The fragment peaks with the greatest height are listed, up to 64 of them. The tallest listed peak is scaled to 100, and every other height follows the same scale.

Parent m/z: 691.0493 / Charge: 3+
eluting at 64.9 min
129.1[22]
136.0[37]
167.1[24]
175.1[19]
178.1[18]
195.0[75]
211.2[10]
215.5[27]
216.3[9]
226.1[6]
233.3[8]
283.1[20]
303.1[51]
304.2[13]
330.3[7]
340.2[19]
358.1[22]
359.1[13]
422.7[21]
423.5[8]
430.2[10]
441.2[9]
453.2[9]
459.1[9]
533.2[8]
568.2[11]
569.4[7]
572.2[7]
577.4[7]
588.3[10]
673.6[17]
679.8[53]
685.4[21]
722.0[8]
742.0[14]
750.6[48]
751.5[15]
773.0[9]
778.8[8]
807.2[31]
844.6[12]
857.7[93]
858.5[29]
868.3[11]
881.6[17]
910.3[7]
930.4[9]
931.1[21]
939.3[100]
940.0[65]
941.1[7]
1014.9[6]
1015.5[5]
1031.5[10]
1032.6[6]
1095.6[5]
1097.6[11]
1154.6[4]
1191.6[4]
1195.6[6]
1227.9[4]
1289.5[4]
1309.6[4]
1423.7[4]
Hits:
- GHYTIGKELIDSVLDRVR (prob. 90%)
PTMs: none | Share of listed intensity explained: 57% | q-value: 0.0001 | Order not fixed by the main ion series: G1-H2, K7-D11, S12-D15, R16-V17
Fragment matches:
175.1: y1 +R
430.2: y3 +RV
215.5: y3(2+)
844.6: y7
422.7: y7(2+)
722.0: y12(2+)
750.6: y13(2+) +G
807.2: y14(2+) +I
857.7: y15(2+) +T
939.3: y16(2+) +Y
195.0: b2 +GH
358.1: b3 +Y
459.1: b4 +T
572.2: b5 +I
340.2: b3-H2O
441.2: b4-H2O
868.3: b8-H2O
1095.6: b10-NH3
940.0: b17-H2O(2+)
167.1: a2
685.4: precursor-H2O(3+)
136.0: imm. Y

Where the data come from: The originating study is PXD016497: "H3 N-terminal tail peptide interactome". Taxonomy: Xenopus laevis. The study asks why the histone variant H3.3, and in particular its serine 31, is required for Xenopus gastrulation. Biotinylated H3.3 N-terminal tail peptides (wild type, S31A, phospho-mimic S31D) were used as baits in pull-downs from interphase or mitotic Xenopus egg extracts to identify proteins attracted or repelled by the S31 change. The sample: material: egg extract; extract: biotinylated H3.3 N-terminal tail peptide pull-down, streptavidin beads. The proteins were cleaved with trypsin. Spectra were recorded on Orbitrap Fusion using HCD fragmentation. Expect fragment mass errors of up to 0.5 m/z.